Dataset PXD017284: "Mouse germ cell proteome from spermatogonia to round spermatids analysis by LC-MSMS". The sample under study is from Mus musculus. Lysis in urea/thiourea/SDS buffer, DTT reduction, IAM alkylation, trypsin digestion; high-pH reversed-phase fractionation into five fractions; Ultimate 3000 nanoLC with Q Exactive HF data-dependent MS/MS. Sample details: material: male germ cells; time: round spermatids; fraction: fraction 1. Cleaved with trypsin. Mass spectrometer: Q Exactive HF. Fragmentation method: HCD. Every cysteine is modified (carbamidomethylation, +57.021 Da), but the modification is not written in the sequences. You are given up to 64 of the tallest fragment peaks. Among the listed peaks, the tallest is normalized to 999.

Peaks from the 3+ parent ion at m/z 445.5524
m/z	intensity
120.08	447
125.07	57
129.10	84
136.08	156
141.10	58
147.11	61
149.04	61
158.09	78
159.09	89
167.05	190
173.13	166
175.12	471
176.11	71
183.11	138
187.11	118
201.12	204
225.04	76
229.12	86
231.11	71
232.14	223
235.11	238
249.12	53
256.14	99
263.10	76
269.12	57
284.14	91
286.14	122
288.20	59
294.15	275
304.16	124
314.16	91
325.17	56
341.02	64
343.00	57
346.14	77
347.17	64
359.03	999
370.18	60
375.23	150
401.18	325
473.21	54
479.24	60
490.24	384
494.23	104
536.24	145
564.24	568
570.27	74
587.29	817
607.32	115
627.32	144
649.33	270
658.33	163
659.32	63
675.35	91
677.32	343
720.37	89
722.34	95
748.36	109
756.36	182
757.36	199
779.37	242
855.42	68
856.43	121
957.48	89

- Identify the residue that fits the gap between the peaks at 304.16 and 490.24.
  Measured gap 186.08 versus residue mass 186.08: a match to tryptophan (W).

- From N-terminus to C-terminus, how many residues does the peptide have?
  Number of residues: 10.

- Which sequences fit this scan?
  ERDYIAPWER
Estimated confidence: near certain, 99%
Alternatives: nothing close

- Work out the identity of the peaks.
  m/z 175.12: y1
m/z 304.16: y2
m/z 490.24: y3
m/z 587.29: y4
m/z 294.15: y4²⁺
m/z 658.33: y5
m/z 401.18: b3
m/z 564.24: b4
m/z 677.32: b5
m/z 748.36: b6
m/z 158.09: y1-NH3
m/z 473.21: y3-NH3
m/z 570.27: y4-NH3
m/z 269.12: b2-NH3
m/z 536.24: a4
m/z 649.33: a5
m/z 720.37: a6
m/z 136.08: imm(Y)
m/z 159.09: imm(W)